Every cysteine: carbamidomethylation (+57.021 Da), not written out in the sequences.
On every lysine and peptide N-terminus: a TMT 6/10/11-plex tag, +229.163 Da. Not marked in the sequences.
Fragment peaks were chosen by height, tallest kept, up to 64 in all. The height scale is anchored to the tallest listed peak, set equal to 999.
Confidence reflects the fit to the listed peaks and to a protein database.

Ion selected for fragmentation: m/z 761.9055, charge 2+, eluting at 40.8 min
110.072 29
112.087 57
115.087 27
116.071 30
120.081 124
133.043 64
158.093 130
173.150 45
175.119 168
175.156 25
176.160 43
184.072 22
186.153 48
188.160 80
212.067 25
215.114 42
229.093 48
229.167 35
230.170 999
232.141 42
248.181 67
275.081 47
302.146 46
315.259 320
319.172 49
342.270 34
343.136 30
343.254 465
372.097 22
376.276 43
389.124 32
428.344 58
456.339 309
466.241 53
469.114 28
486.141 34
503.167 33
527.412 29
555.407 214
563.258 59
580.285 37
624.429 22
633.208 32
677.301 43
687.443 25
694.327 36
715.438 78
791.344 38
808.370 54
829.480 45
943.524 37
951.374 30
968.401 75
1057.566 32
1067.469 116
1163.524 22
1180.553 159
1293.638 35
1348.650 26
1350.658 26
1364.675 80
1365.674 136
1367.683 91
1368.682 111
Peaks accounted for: 175.119 is y1 +R, 232.141 is y2 +G, 319.172 is y3 +S, 466.241 is y4 +F, 580.285 is y5 +N, 694.327 is y6 +N, 808.370 is y7 +N, 968.401 is y8 +C, 1067.469 is y9 +V, 1180.553 is y10 +I, 343.254 is b1 +I, 456.339 is b2 +I, 555.407 is b3 +V, 715.438 is b4 +C, 829.480 is b5 +N, 943.524 is b6 +N, 1057.566 is b7 +N, 158.093 is y1-NH3, 215.114 is y2-NH3, 302.146 is y3-NH3, 563.258 is y5-NH3, 677.301 is y6-NH3, 791.344 is y7-NH3, 951.374 is y8-NH3, 1163.524 is y10-NH3, 315.259 is a1, 428.344 is a2, 527.412 is a3, 687.443 is a4, 229.093 is internal NN, 275.081 is internal CN, 343.136 is internal NNN, 389.124 is internal CNN, 503.167 is internal CNNN, 112.087 is R-NH3 immonium, 120.081 is F immonium, 133.043 is C(cam) immonium, 230.170 is tag ion
First choice: IIVCNNNFSGR
Est. probability: 99%
Other possibilities: nothing close
Molecular formula: C62[13C]4H108N19[15N]O19S
Calculated mass: 1521.7925 Da
Precursor mass error: +2.6 ppm
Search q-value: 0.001
Organism: Plasmodium falciparum

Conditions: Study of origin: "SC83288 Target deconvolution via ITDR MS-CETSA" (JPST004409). organism=Plasmodium falciparum. Conditions of this sample: run type: fraction series; material: live cells; treatment: SC83288 dose series and vehicle (DMSO); thermal challenge temperature: 37 °C; TMT channels: 10-point SC83288 concentration range and DMSO; fraction: 8. Peptides were generated by digestion with trypsin. Precursors were fragmented using HCD; instrument: Q Exactive.